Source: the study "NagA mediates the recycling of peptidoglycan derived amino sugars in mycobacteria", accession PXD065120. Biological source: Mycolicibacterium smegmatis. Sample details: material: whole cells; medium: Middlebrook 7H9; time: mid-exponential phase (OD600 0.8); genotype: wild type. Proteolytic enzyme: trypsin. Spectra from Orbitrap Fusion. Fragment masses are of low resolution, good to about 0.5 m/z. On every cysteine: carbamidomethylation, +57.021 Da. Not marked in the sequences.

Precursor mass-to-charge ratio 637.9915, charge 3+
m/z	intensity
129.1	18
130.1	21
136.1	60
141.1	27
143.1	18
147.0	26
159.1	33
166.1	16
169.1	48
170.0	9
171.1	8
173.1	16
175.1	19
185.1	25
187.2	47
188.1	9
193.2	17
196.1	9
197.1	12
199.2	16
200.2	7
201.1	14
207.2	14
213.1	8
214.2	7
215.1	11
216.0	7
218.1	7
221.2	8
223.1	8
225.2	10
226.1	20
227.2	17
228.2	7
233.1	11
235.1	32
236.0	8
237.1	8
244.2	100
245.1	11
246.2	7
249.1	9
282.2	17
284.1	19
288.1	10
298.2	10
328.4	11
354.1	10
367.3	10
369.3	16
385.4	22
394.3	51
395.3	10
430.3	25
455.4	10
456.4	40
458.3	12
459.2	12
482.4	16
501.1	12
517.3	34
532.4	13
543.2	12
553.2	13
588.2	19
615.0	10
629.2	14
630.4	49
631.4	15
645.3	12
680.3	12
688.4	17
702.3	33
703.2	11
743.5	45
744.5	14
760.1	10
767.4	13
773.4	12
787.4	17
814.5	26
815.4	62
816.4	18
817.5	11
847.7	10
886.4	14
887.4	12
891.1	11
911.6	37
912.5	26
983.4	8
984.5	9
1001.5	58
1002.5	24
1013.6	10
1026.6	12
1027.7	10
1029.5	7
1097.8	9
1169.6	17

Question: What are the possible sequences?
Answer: YASHEGGIADPAIISWPK
Estimated confidence: 99%

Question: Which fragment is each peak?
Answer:
147.0 → y1 +K
244.2 → y2 +P
430.3 → y3 +W
517.3 → y4 +S
630.4 → y5 +I
743.5 → y6 +I
814.5 → y7 +A
911.6 → y8 +P
456.4 → y8^2
1026.6 → y9 +D
235.1 → b2 +YA
459.2 → b4 +SH
588.2 → b5 +E
645.3 → b6 +G
702.3 → b7 +G
815.4 → b8 +I
886.4 → b9 +A
1001.5 → b10 +D
1169.6 → b12 +PA
129.1 → y1-18
130.1 → y1-17
218.1 → b2-17
983.4 → b10-18
207.2 → a2
136.1 → imm(Y)
159.1 → imm(W)
631.4 → y5+i
703.2 → b7+i
744.5 → y6+i
816.4 → b8+i
912.5 → y8+i
1002.5 → b10+i
1027.7 → y9+i

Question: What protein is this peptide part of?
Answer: Arylsulfatase AtsA (atsA, I7G5N7), residues 420 to 437; it is shared, with other genes numbering 1.

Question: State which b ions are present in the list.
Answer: b2, b4, b5, b6, b7, b8, b9, b10 and b12.

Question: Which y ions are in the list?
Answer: y1, y2, y3, y4, y5, y6, y7, y8 and y9.